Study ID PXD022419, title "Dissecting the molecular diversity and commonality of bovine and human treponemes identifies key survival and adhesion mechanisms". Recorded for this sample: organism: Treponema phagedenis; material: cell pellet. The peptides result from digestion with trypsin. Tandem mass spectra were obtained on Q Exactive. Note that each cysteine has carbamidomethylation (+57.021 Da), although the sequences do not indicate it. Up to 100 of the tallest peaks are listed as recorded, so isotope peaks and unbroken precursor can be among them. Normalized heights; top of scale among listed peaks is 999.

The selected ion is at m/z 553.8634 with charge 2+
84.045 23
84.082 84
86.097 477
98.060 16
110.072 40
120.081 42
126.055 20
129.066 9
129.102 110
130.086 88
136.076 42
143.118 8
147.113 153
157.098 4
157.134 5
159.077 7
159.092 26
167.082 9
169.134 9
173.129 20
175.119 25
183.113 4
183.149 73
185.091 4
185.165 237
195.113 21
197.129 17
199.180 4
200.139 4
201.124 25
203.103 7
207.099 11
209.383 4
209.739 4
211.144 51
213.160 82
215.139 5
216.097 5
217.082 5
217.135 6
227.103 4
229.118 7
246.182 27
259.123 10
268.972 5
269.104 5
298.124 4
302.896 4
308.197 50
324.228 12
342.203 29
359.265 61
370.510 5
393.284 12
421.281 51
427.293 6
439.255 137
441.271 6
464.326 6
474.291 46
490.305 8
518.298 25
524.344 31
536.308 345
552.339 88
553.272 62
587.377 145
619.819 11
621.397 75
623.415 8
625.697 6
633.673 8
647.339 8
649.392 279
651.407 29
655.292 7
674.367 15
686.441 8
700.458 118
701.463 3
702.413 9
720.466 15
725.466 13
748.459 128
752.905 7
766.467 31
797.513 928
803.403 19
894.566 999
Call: IVPPILDIVK 99%
Elemental formula: C54H95N11O13
Precursor error: +1.1 ppm
Bond coverage: 8 of 9
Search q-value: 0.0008
Neutral mass: 1105.712 Da
Residues whose order the peaks leave open: I1-V2
Identified fragments:
  894.57 y8
  797.51 y7
  86.10 imm(L/I)
  536.31 int(PPILD)
  649.39 int(PPILDI)
  185.17 a2
  147.11 y1
  587.38 y5
  439.26 int(PILD)
  748.46 b7
  700.46 y6
  129.10 y1-H2O
  552.34 int(PILDI)
  130.09 y1-NH3
  84.08 imm(K-NH3)
  213.16 b2
  183.15 int(PI-CO)
  359.27 y3
  211.14 int(PI)
  421.28 int(PPIL)
  308.20 int(PPI)
  474.29 y4
  342.20 int(ILD)
  651.41 int(PILDIV)
  246.18 y2
  201.12 int(LD-CO)
  195.11 int(PP)
  197.13 int(VP)
  720.47 a7
  324.23 int(PIL)
  169.13 int(VP-CO)
  229.12 int(LD)
  441.27 int(LDIV)
  701.46 y6+i